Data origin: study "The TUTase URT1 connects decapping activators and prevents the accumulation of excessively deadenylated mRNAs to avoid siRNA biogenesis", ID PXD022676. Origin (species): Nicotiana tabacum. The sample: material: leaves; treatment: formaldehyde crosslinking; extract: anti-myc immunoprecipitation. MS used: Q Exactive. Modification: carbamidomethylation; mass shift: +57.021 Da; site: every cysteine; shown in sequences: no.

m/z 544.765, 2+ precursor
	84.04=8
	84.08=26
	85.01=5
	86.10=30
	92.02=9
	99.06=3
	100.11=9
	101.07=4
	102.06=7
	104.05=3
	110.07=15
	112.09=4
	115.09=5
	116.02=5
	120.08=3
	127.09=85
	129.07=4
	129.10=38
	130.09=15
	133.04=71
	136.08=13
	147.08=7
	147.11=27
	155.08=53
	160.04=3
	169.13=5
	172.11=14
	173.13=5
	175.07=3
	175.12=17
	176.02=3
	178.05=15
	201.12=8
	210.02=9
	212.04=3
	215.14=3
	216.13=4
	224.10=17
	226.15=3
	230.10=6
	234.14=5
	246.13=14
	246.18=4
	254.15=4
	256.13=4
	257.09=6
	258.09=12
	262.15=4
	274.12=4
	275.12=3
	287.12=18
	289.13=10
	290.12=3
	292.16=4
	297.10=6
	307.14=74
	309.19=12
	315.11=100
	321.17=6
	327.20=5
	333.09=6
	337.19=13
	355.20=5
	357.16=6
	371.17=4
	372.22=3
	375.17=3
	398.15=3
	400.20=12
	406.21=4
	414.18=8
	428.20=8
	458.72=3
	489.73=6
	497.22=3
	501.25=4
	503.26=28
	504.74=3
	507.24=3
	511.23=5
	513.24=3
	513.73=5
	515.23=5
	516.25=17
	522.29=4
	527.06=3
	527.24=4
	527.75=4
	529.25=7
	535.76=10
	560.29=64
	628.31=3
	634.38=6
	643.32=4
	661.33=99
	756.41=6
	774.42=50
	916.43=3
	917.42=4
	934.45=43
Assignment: GPCLTGPVCK
Probability correct: 0.99
Calculated mass: 1087.5154 Da
Cleavages seen: 9 of 9
Precursor neutral mass: 1087.515 Da
Stretches of unproven order: none
Fragment ions:
84.08 imm(K-NH3)
86.10 imm(L/I)
127.09 a2
129.10 y1-H2O
130.09 y1-NH3
133.04 imm(C(cam))
147.11 y1
155.08 b2
215.14 internal-LT
230.10 internal-PC-CO
246.13 internal-CL-CO
254.15 internal-GPV
256.13 internal-TGP
258.09 internal-PC
274.12 internal-CL
287.12 a3
289.13 y2-H2O
290.12 y2-NH3
297.10 b3-H2O
307.14 y2
315.11 b3
355.20 internal-TGPV
357.16 internal-PVC
371.17 internal-PCL
375.17 internal-CLT
400.20 a4
406.21 y3
414.18 internal-GPVC
428.20 b4
458.72 y8-H2O²⁺
501.25 a5
503.26 y4
507.24 y9-H2O²⁺
511.23 b5-H2O
516.25 y9²⁺
529.25 b5
535.76 precursor-H2O²⁺
560.29 y5
643.32 y6-H2O
661.33 y6
756.41 y7-H2O
774.42 y7
917.42 y8-NH3
934.45 y8